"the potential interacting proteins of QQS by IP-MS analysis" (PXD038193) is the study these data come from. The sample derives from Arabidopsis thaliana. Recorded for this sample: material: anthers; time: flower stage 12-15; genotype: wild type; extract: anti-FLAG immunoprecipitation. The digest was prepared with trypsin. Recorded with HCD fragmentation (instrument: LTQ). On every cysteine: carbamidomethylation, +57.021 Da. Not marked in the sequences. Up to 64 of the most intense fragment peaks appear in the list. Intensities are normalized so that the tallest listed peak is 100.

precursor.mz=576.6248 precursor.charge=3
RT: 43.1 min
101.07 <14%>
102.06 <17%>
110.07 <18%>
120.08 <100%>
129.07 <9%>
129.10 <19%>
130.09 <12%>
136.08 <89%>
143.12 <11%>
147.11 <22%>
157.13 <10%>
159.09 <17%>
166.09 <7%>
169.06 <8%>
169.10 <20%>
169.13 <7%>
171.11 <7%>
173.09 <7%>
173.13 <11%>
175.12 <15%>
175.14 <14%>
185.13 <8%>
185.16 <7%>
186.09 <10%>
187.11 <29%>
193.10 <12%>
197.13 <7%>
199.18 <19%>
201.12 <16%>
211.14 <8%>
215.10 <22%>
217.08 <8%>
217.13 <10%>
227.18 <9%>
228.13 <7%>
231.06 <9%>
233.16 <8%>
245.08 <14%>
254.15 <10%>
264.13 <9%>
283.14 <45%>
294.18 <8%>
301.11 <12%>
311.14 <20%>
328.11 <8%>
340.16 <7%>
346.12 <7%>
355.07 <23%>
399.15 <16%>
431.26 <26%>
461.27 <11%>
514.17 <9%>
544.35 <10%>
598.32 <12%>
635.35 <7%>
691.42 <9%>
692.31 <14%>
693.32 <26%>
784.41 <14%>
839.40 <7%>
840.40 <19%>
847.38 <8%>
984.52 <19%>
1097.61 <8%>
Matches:
#1 VDDETALSLWHSNLK (confidence 99%)
Molecular formula: C76H118N20O26
Share of listed intensity explained: 21%
Bonds covered: 7 of 14
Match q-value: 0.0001
Neutral mass: 1726.853 Da
Interpreted peaks: y1 +K 147.11; y4 +SNL 461.27; y6 +WH 784.41; y8 +SL 984.52; y9 +L 1097.61; y11^2+ +TA 635.35; b2 +VD 215.10; y1-H2O 129.10; y1-NH3 130.09; a2 187.11; Imm-E 102.06; Imm-H 110.07; Imm-W 159.09